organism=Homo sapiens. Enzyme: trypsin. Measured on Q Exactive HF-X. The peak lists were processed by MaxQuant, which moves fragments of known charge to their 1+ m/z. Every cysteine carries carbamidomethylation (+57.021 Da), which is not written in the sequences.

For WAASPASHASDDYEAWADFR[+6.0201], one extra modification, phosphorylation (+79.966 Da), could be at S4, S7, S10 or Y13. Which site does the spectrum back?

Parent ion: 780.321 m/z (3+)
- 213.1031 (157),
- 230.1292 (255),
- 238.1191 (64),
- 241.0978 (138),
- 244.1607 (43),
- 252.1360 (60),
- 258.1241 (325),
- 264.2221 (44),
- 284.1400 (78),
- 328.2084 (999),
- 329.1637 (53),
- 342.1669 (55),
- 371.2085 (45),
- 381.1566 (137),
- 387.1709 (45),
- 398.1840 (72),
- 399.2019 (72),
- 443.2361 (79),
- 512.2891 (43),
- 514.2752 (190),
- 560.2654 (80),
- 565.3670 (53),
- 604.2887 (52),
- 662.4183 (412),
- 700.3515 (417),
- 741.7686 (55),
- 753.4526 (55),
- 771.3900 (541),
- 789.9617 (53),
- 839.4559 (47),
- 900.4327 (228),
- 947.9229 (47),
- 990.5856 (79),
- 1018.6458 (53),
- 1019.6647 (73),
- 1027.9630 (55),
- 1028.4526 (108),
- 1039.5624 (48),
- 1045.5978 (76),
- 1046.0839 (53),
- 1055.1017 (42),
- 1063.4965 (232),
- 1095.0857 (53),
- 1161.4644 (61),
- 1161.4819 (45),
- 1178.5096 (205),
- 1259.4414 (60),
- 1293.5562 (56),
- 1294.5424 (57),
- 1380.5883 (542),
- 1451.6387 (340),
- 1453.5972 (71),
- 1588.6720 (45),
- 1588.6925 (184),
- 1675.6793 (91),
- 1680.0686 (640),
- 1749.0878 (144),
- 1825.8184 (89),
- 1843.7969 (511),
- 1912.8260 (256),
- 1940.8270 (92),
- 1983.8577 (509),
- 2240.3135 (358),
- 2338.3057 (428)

The location is S4: WAAS[+79.9663]PASHASDDYEAWADFR[+6.0201]. The observation of y14 at 1675.6793 and y16 at 1843.7969 is consistent with S4 and inconsistent with S7. Take y11 at 1380.5883, y12 at 1451.6387 and y16 at 1843.7969: this evidence fits S4 and not S10. For y11 at 1380.5883, y12 at 1451.6387 and y16 at 1843.7969, S4 gives a match and placement on Y13 gives none.

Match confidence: probable
Other contenders: WAASPAS[+79.9663]HASDDYEAWADFR[+6.0201], outside chance
Assigned peaks (best match): 328.2084 is y2; 443.2361 is y3; 514.2752 is y4; 700.3515 is y5; 771.3900 is y6; 900.4327 is y7; 1063.4965 is y8; 1178.5096 is y9; 1293.5562 is y10; 1380.5883 is y11; 1451.6387 is y12; 1588.6720 is y13; 1675.6793 is y14; 1843.7969 is y16; 258.1241 is b2; 329.1637 is b3; 342.1669 is y5-NH3 2+; 1161.4819 is y9-NH3; 1825.8184 is y16-H2O; 1912.8260 is y17-H3PO4; 1983.8577 is y18-H3PO4; 1027.9630 is y19-H3PO4 2+; 398.1840 is b4-H3PO4; 230.1292 is a2